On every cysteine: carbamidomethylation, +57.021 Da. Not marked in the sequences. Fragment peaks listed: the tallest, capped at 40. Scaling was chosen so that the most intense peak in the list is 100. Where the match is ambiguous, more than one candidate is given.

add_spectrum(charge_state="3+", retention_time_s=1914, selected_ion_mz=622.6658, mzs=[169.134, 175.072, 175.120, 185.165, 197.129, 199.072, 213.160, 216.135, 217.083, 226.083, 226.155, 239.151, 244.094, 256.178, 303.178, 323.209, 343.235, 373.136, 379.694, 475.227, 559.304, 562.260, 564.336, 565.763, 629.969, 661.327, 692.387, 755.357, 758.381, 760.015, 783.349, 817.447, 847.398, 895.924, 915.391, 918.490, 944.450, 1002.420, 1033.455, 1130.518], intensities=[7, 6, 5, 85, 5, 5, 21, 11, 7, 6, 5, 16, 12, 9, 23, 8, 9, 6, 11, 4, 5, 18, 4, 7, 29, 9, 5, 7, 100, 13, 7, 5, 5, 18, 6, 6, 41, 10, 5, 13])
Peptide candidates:
1) VRPPNQQQTSANTTPVK, 0.90
Formula: C78H132N26O27 | Calculated mass: 1864.9755 Da | Error: +0.0 ppm | Matched intensity: 11% | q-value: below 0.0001 | Neutral mass: 1864.976 Da
Fragment annotation:
239.151  b2-NH3
256.178  b2
343.235  y3
564.336  b5
661.327  b12^2
692.387  b6
817.447  y8
918.490  y9
Likely interfering peptide: LVSSSEPPKSESECSKPVSGDAGR, 4+, precursor 623.30. Ions: y1 175.120, b2 213.160, y3 303.178, y5 475.227, y6 562.260, y8 758.381

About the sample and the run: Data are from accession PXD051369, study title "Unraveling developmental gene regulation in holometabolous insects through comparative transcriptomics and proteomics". Organism(s): Bombyx mori. Sample conditions: material: whole animal; time: pupa, day 3 post-pupation; stage: pupa. Digested with trypsin. The instrument in this experiment was Orbitrap Exploris 480; ions were fragmented by HCD.